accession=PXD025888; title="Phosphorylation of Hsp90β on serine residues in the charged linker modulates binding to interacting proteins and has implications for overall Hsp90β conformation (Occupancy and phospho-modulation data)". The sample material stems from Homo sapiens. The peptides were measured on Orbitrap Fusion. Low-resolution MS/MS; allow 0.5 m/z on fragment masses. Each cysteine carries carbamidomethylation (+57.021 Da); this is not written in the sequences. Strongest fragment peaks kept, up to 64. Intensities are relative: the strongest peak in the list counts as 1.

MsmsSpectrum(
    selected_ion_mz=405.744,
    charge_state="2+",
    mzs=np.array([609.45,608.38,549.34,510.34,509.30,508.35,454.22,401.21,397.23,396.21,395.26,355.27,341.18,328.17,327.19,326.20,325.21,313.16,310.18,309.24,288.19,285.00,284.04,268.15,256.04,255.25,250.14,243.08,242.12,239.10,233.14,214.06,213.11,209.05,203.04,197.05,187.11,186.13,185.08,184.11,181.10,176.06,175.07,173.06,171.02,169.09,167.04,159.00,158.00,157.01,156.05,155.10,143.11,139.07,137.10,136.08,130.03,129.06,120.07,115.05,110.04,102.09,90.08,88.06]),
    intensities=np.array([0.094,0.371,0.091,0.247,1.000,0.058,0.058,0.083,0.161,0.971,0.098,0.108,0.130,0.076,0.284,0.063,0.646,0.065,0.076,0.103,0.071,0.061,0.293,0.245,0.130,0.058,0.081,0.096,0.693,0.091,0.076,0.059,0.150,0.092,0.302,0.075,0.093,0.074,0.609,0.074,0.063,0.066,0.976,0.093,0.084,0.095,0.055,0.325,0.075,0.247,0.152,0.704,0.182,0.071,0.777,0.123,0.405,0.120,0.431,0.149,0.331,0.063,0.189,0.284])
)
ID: DSVLAGLK(+8.01)
Probability: 99%
Modified residues: a heavy SILAC label on K8
Calculated monoisotopic mass: 809.4738 Da
Taxon: Homo sapiens
Observed mass: 809.473 Da
Order not shown by the fragments: D1-S2
Peak assignments: y5 at 509.30 | a2 at 175.07 | y4 at 396.21 | y1-18 at 137.10 | y1 at 155.10 | y3 at 325.21 | b2-18 at 185.08 | y6 at 608.38 | b2 at 203.04 | b3-18 at 284.04 | a1 at 88.06 | y5 M+1 at 510.34 | y2 at 268.15 | y4 M+1 at 397.23 | y6 M+1 at 609.45 | y2-18 at 250.14 | y5^2 at 255.25